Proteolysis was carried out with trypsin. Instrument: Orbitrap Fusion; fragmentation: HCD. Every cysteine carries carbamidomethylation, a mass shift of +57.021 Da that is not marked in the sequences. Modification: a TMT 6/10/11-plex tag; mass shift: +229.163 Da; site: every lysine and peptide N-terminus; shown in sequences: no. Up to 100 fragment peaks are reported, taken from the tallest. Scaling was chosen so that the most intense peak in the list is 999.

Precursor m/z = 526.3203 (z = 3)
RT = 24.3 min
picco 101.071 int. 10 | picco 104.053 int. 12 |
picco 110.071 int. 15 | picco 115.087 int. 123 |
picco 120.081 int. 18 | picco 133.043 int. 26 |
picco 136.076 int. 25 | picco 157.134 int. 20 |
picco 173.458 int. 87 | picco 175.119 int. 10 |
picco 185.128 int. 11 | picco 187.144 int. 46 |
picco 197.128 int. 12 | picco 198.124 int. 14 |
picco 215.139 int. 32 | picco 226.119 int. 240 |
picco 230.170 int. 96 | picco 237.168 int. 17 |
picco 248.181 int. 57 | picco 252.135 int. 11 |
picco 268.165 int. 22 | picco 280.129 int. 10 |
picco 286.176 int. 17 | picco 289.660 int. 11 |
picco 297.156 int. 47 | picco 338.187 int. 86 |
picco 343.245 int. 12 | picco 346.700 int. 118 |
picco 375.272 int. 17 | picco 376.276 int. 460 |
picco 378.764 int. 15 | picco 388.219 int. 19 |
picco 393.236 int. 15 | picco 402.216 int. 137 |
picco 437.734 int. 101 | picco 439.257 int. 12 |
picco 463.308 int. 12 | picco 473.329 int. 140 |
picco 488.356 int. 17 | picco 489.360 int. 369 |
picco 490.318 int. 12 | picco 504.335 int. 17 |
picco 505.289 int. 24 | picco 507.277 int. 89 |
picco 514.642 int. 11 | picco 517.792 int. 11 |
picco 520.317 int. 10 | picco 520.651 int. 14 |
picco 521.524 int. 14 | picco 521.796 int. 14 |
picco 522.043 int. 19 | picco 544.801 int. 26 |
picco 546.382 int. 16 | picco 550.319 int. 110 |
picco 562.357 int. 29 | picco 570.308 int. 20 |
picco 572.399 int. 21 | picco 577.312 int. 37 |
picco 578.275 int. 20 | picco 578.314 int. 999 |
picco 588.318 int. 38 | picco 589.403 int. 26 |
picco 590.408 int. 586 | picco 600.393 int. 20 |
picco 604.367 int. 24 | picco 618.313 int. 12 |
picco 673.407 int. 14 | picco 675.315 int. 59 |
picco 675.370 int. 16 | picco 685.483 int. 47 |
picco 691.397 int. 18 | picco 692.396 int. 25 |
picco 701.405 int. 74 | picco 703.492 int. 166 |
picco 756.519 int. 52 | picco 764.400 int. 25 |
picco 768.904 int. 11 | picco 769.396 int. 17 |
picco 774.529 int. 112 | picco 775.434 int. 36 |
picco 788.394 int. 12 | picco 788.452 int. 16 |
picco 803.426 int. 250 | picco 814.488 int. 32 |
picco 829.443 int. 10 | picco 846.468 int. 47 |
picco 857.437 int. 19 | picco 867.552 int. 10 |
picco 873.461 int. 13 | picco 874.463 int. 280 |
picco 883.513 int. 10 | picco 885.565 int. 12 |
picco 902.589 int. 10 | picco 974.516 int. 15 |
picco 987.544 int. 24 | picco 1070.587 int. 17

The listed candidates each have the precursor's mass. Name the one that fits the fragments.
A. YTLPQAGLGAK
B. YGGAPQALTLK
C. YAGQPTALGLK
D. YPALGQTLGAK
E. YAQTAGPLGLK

B, i.e. YGGAPQALTLK. Tally of matched b and y ions: 3 for A, 13 for B, 4 for C, 3 for D and 7 for E.

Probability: 99%
Fragment ions:
- b4, 578.314
- y3, 590.408
- y1, 376.276
- y2, 489.360
- b7, 874.463
- b6, 803.426
- int. PQ, 226.119
- y4, 703.492
- y5, 774.529
- a4, 550.319
- intact tag, 230.170
- b3, 507.277
- y5-H2O, 756.519
- y4-H2O, 685.483
- int. APQ, 297.156
- a7, 846.468
- int. LT-CO, 187.144
- a6, 775.434
- int. LT, 215.139
- Imm-Y, 136.076
- b8, 987.544
- int. ALT-H2O, 268.165
- y3-H2O, 572.399
- int. AL-CO, 157.134
- b7-NH3, 857.437
- int. ALT, 286.176
- b9-H2O, 1070.587
- b5, 675.370
- b1, 393.236
- y5-H2O 2+, 378.764
- int. PQ-CO, 198.124
- precursor-H2O 3+ iso1, 520.651
- y6-NH3, 885.565
- y4-H2O 2+, 343.245
- int. LT-H2O, 197.128
- int. AL, 185.128
- y6, 902.589
- Imm-Q, 101.071
- precursor-H2O 3+, 520.317